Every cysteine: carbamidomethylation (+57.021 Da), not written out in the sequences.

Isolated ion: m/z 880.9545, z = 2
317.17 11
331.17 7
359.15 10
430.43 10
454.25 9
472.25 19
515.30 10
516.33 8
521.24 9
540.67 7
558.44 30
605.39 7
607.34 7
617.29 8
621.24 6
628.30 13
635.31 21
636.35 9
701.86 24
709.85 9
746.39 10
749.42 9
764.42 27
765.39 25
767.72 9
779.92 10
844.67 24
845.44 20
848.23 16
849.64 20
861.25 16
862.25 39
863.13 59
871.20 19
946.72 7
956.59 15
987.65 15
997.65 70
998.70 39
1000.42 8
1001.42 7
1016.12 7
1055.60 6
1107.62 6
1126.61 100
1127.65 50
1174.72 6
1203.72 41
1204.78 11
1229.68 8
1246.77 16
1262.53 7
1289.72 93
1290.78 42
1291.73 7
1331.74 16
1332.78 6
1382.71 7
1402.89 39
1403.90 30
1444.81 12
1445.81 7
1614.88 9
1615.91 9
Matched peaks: [(317.17, "y3"), (331.17, "a4"), (359.15, "b4"), (430.43, "y4"), (454.25, "b5-H2O"), (472.25, "b5"), (558.44, "y5"), (607.34, "a6"), (617.29, "b6-H2O"), (635.31, "b6"), (636.35, "b6 isotope"), (701.86, "y12++"), (746.39, "b7-H2O"), (764.42, "b7"), (779.92, "y14++"), (997.65, "y9"), (998.70, "y9 isotope"), (1126.61, "y10"), (1127.65, "y10 isotope"), (1203.72, "b11"), (1204.78, "b11 isotope"), (1289.72, "y11"), (1290.78, "y11 isotope"), (1331.74, "b12"), (1332.78, "b12 isotope"), (1402.89, "y12"), (1403.90, "y12 isotope"), (1444.81, "b13"), (1445.81, "b13 isotope"), (1614.88, "b15"), (1615.91, "b15 isotope")]
Interpretation: DSGVLYEDPNIQIGIK
Match probability: 0.99
Chemical formula: C78H125N19O27; Theoretical neutral mass: 1759.8992 Da; Precursor error: -2.7 ppm; Share of listed intensity explained: 64%; Observed mass: 1759.894 Da; Order not shown by the fragments: D1-S2, G3-V4, D8-I11, G14-I15

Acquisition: The sample was sourced from Populus tremula x Populus alba. Recorded for this sample: strain: INRA 717-1B4; material: leaf; extract: chitin bead affinity pull-down, SDS-PAGE gel slice in-gel tryptic digest. The protease used was trypsin. MS used: LTQ Orbitrap Velos. The fragment scans are low resolution (about ±0.5 m/z).